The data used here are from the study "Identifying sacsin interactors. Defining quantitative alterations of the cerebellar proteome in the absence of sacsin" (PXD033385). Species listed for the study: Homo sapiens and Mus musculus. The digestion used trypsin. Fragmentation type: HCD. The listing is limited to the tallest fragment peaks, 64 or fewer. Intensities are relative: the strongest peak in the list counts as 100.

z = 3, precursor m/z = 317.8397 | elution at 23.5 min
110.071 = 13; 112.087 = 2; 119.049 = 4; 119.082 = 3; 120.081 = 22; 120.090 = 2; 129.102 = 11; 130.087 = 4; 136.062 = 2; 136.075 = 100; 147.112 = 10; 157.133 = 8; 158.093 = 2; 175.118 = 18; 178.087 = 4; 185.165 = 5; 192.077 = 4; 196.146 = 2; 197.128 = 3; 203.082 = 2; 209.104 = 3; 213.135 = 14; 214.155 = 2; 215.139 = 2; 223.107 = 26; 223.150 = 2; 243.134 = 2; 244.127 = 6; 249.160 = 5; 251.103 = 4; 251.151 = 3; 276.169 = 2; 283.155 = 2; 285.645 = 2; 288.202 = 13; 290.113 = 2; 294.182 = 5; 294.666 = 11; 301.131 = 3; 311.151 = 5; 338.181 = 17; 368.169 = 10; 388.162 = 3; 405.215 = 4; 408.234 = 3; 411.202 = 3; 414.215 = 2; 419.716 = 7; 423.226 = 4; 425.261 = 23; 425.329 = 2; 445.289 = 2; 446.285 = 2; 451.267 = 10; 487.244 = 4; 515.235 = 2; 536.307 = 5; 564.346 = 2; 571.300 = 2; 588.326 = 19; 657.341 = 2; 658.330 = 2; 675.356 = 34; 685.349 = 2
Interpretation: IYSYHLR (0.99)
Theoretical neutral mass: 950.4974 Da; Explained intensity: 66%; Backbone bonds with an ion: 6 of 6; Precursor neutral mass: 950.497 Da
Fragment annotation:
110.071  imm. H
112.087  imm. R-17
136.075  imm. Y
158.093  y1-17
175.118  y1
213.135  y3^2+
223.107  int(YS-28)
249.160  a2
251.103  int(YS)
251.151  int(HL)
288.202  y2
294.666  y4^2+
301.131  int(YH)
338.181  y5^2+
388.162  int(SYH)
408.234  y3-17
411.202  y6-17^2+
414.215  int(YHL)
419.716  y6^2+
425.261  y3
571.300  y4-17
588.326  y4
657.341  y5-18
658.330  y5-17
675.356  y5